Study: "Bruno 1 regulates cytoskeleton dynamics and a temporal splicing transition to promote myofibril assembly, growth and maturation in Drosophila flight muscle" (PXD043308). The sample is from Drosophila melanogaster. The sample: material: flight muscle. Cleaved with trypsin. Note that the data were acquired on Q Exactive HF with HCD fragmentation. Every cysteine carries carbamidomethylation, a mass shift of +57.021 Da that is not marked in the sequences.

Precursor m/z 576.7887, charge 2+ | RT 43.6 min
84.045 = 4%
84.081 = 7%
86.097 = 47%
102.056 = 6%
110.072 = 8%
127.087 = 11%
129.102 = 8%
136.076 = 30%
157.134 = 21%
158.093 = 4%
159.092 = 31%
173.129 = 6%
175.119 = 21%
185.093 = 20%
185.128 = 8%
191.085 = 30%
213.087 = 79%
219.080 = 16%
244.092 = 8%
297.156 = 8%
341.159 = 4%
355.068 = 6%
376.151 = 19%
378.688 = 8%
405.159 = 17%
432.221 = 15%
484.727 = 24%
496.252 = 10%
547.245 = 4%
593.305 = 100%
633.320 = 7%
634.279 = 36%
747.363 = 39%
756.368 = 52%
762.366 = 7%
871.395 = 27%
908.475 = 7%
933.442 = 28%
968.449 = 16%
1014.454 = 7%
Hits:
1) LAPDYPAYSR, 99%
Modifications: none | Elemental formula: C53H77N13O16 | Calculated monoisotopic mass: 1151.5611 Da | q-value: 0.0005 | Protein match: Cytochrome P450 4e2 (Cyp4e2, Q27606) | Species: Drosophila melanogaster | Precursor neutral mass: 1151.563 Da
Peaks accounted for: 175.119: y1 +R; 496.252: y4 +AYS; 593.305: y5 +P; 297.156: y5²⁺; 756.368: y6 +Y; 378.688: y6²⁺; 871.395: y7 +D; 968.449: y8 +P; 484.727: y8²⁺; 185.128: b2 +LA; 158.093: y1-NH3; 157.134: a2; 185.093: internal PD-CO; 213.087: internal PD; 376.151: internal PDY; 86.097: L/I immonium; 136.076: Y immonium
Likely co-fragmented peptide: M(+15.99)AWLSDQER, 2+, precursor 576.26. Ions: 219.080: b2; 405.159: b3; 432.221: y3; 547.245: y4; 634.279: y5; 747.363: y6; 933.442: y7